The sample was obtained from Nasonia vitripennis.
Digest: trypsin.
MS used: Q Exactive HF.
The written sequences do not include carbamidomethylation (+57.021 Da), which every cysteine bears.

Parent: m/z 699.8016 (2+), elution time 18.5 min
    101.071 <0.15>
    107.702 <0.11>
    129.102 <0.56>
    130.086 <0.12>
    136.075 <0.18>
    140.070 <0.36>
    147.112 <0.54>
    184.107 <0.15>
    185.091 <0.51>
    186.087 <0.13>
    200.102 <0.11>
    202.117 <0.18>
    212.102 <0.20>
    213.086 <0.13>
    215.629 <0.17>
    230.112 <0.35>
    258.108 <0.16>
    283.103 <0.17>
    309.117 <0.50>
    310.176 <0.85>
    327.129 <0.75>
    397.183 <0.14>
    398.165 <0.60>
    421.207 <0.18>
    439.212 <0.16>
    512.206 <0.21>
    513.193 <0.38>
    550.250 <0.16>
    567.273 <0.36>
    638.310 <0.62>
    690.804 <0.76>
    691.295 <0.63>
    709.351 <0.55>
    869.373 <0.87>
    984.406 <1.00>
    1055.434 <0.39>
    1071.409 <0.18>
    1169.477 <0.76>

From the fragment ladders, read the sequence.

Precursor at m/z 699.8016 and 2+, hence neutral mass 1397.589 Da.

In the y series, reading runs from the C-terminus and begins at water plus a proton (19.018):
y1 147.112: +128.094 = K
y2 310.176: +163.064 = Y
y3 439.212: +129.036 = E
y4 567.273: +128.061 = Q
y5 638.310: +71.037 = A
y6 709.351: +71.041 = A
y7 869.373: +160.022 = C(+57.02)
y8 984.406: +115.033 = D
y9 1055.434: +71.028 = A
y10 1169.477: +114.043 = N
Delta (MH+ - last y): 229.12 = tentatively Q + T, order unknown

Together the steps give [gap 229.12]NADCAAQEYK, with each open stretch written as its mass.

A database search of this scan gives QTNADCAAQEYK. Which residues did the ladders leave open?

Gap 229.12 -> QT (229.106)
Its calculated mass is 1397.588 Da, and the precursor gives 1397.589.

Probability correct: 0.99
Peak labels: 101.071 is a1 | 129.102 is y1-H2O | 130.086 is y1-NH3 | 136.075 is immonium Y | 147.112 is y1 | 186.087 is int(NA) | 200.102 is int(AQ) | 202.117 is a2 | 212.102 is b2-H2O | 213.086 is b2-NH3 | 230.112 is b2 | 258.108 is int(QE) | 310.176 is y2 | 327.129 is b3-NH3 | 397.183 is b4-H2O | 398.165 is b4-NH3 | 421.207 is y3-H2O | 439.212 is y3 | 512.206 is b5-H2O | 513.193 is b5-NH3 | 550.250 is y4-NH3 | 567.273 is y4 | 638.310 is y5 | 690.804 is precursor-H2O++ | 691.295 is precursor-NH3++ | 709.351 is y6 | 869.373 is y7 | 984.406 is y8 | 1055.434 is y9 | 1071.409 is b10-H2O | 1169.477 is y10